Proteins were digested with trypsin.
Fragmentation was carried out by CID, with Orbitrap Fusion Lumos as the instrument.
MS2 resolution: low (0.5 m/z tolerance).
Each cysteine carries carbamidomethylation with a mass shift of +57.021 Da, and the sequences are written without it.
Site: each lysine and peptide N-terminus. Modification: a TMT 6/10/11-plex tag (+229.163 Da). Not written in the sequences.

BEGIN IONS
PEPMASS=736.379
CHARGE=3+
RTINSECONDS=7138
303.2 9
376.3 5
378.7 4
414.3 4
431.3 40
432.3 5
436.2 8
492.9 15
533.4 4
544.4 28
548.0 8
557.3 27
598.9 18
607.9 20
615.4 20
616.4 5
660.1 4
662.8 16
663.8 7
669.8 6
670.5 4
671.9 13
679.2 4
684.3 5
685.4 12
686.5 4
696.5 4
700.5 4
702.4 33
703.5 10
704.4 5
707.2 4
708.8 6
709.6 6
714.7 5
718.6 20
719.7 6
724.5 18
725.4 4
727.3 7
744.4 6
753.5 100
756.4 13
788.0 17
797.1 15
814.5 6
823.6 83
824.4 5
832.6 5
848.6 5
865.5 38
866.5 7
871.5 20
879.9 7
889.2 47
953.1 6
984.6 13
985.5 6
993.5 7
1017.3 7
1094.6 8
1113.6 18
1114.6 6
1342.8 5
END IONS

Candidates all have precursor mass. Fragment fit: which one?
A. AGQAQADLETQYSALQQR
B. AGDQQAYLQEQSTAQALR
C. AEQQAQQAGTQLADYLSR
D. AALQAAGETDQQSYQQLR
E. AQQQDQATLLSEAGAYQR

A, sequence AGQAQADLETQYSALQQR. Matched b and y ions: 16 for A, 1 for B, 5 for C, 4 for D and 4 for E.

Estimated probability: 0.99
Assigned peaks: 303.2 -> y2 | 414.3 -> y3-NH3 | 431.3 -> y3 | 432.3 -> y3 M+1 | 436.2 -> b7^2 | 492.9 -> b8^2 | 544.4 -> y4 | 548.0 -> y9^2 | 557.3 -> b4 or b9^2 | 598.9 -> b10-H2O^2 | 607.9 -> b10^2 | 615.4 -> y5 | 616.4 -> y5 M+1 | 662.8 -> b11-H2O^2 | 671.9 -> b11^2 | 684.3 -> y6-H2O | 685.4 -> b5 | 686.5 -> b5 M+1 | 702.4 -> y6 | 703.5 -> y6 M+1 | 753.5 -> b12^2 | 756.4 -> b6 | 788.0 -> b13-H2O^2 | 797.1 -> b13^2 | 823.6 -> b14-H2O^2 | 832.6 -> b14^2 | 848.6 -> y7-NH3 | 865.5 -> y7 | 866.5 -> y7 M+1 | 871.5 -> b7 | 889.2 -> b15^2 | 953.1 -> b16^2 | 984.6 -> b8 | 985.5 -> b8 M+1 | 993.5 -> y8 | 1094.6 -> y9 | 1113.6 -> b9 | 1114.6 -> b9 M+1 | 1342.8 -> b11